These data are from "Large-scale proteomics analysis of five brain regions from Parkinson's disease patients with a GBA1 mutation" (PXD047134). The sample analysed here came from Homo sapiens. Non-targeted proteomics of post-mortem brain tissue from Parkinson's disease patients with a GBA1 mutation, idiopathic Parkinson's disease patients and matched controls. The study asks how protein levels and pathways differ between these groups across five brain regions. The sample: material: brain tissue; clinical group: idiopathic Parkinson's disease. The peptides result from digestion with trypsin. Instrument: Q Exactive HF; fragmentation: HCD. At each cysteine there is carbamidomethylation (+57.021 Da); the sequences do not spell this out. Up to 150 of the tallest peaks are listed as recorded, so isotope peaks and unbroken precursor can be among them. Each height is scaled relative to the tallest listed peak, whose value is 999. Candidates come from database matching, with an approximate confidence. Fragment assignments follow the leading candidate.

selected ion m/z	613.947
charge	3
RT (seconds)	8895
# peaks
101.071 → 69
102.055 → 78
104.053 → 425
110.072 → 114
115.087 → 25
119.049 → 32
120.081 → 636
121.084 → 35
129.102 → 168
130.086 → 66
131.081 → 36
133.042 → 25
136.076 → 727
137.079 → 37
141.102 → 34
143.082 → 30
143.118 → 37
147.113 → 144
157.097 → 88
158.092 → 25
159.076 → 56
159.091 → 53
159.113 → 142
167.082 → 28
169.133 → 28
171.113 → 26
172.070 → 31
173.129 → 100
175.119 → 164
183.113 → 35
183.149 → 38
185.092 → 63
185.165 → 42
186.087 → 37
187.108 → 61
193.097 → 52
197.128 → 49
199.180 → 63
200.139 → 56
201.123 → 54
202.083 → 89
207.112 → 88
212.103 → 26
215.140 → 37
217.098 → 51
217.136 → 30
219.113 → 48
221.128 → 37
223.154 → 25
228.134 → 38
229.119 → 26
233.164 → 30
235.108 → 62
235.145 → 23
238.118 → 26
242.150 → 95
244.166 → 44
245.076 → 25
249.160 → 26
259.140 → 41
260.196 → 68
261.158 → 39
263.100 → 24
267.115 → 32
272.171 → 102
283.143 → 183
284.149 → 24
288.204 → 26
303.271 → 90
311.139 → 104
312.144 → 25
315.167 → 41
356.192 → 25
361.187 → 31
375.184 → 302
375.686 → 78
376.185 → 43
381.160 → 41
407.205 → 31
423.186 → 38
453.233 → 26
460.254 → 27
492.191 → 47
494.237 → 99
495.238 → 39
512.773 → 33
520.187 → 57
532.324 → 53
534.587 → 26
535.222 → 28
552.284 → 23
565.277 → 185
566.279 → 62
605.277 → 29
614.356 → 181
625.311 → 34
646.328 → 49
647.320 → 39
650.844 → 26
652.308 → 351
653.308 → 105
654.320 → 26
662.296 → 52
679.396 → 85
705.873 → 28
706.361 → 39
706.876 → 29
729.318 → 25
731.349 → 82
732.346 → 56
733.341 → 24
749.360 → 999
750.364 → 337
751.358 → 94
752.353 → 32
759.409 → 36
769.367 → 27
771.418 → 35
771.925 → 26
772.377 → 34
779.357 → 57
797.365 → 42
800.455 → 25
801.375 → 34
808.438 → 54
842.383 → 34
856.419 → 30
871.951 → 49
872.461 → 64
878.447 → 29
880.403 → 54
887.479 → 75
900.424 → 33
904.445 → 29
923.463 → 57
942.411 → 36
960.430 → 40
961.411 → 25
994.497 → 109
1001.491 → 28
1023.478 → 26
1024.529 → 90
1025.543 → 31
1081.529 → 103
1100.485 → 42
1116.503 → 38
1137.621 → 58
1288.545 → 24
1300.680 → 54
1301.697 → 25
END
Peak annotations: 175.12 (y1), 407.21 (y3), 494.24 (y4), 565.28 (y5), 283.14 (y5++), 652.31 (y6), 749.36 (y7), 375.18 (y7++), 880.40 (y8), 1100.49 (y10), 1288.55 (y12), 311.14 (b2), 552.28 (b4), 797.37 (b7), 960.43 (b8), 158.09 (y1-NH3), 259.14 (y2-NH3), 731.35 (y7-H2O), 779.36 (b7-H2O), 942.41 (b8-H2O), 769.37 (a7), 131.08 (SA-CO internal), 157.10 (PS-CO internal), 159.08 (SA internal), 167.08 (PS-H2O internal), 185.09 (PS internal), 186.09 (QG internal), 233.16 (FL-CO internal), 242.15 (LQ internal), 261.16 (FL internal), 101.07 (Q immonium), 104.05 (M immonium), 120.08 (F immonium), 136.08 (Y immonium), 121.08 (F immonium isotope), 137.08 (Y immonium isotope), 312.14 (b2 isotope), 375.69 (y7++ isotope), 376.19 (y7++ 2nd isotope), 495.24 (y4 isotope), 566.28 (y5 isotope), 653.31 (y6 isotope), 732.35 (y7-H2O isotope), 750.36 (y7 isotope)
First choice: YFLQGMGYMPSASMTR (very high)
Chemical formula: C81H122N20O23S3
Backbone bonds with an ion: 11 of 15
Observed mass: 1838.819 Da
Residues the ladder does not order: Y1-F2, L3-Q4, G5-M6, M14-T15